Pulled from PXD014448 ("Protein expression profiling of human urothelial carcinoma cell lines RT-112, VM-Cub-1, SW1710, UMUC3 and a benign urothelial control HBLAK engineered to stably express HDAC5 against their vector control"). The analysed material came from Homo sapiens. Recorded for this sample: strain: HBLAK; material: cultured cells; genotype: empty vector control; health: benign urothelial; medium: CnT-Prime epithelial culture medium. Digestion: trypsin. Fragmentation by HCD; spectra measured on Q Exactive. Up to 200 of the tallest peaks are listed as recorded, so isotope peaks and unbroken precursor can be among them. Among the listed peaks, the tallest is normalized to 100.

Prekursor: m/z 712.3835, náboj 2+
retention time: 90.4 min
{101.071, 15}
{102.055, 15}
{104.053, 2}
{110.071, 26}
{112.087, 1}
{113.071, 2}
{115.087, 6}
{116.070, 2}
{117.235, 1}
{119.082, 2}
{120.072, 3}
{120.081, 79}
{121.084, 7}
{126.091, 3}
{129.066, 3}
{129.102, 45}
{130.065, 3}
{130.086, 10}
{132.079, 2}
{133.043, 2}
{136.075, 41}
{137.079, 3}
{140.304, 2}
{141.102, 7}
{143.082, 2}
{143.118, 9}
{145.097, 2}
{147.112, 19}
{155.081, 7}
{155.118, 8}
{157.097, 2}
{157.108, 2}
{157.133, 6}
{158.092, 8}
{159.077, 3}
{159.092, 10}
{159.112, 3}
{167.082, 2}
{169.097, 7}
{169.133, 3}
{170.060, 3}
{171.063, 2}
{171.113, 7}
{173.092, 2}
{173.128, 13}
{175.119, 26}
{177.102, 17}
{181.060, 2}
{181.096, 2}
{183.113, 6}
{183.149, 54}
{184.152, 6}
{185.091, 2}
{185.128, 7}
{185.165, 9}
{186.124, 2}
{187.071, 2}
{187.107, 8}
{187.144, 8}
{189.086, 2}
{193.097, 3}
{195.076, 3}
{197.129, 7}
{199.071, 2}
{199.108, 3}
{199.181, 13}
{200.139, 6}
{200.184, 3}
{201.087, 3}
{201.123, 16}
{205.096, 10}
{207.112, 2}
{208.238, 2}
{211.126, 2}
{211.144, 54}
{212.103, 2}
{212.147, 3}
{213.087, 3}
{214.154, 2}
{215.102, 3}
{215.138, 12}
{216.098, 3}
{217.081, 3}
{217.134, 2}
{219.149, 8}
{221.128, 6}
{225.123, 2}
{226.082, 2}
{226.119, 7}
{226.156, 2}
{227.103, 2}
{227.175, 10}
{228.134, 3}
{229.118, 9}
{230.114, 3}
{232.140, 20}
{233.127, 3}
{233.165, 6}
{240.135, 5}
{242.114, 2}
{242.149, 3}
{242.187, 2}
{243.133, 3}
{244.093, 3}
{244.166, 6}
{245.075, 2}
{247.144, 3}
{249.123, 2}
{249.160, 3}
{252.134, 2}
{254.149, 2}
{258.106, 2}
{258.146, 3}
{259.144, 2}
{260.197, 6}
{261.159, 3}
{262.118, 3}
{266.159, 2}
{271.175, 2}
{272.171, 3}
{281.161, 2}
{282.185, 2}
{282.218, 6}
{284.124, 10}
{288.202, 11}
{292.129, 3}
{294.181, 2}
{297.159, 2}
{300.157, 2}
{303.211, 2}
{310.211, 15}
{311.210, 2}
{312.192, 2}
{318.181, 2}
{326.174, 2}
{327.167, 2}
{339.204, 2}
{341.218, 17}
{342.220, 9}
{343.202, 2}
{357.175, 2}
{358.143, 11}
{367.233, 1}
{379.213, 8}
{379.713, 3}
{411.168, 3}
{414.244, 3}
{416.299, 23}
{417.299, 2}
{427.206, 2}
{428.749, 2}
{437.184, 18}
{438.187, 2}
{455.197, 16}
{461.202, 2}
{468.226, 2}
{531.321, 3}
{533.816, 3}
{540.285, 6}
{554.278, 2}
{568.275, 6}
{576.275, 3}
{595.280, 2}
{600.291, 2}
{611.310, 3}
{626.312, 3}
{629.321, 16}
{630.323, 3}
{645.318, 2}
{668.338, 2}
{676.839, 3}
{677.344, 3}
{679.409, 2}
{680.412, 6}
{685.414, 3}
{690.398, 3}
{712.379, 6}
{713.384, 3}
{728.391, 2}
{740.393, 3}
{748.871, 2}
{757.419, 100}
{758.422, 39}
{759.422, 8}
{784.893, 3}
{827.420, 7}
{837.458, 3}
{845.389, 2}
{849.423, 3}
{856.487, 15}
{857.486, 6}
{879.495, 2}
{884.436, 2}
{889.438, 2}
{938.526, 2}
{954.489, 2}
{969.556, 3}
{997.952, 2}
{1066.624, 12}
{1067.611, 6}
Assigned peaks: y1 (147.112); y2 (303.211); y3 (416.299); y4 (531.321); y6 (757.419); y6^2 (379.213); y7 (856.487); y7^2 (428.749); y9 (1066.624); y9^2 (533.816); b3 (358.143); b4 (455.197); b5 (568.275); y1-H2O (129.102); y1-NH3 (130.086); y6-NH3 (740.393); b4-H2O (437.184); a5 (540.285); precursor^2 (712.379); int. LTP-H2O (294.181); int. PLV (310.211); int. LTP (312.192); int. PEDLR (611.310); imm. E (102.055); imm. R-NH3 (112.087); y6^2 M+1 (379.713); y3 M+1 (417.299); b4-H2O M+1 (438.187); y6 M+1 (758.422); y6 M+2 (759.422); y7 M+1 (857.486)
Suggested sequence: C(+39.99)LTPLVPEDLRK 70%; else something else 30%
Precursor neutral mass: 1422.752 Da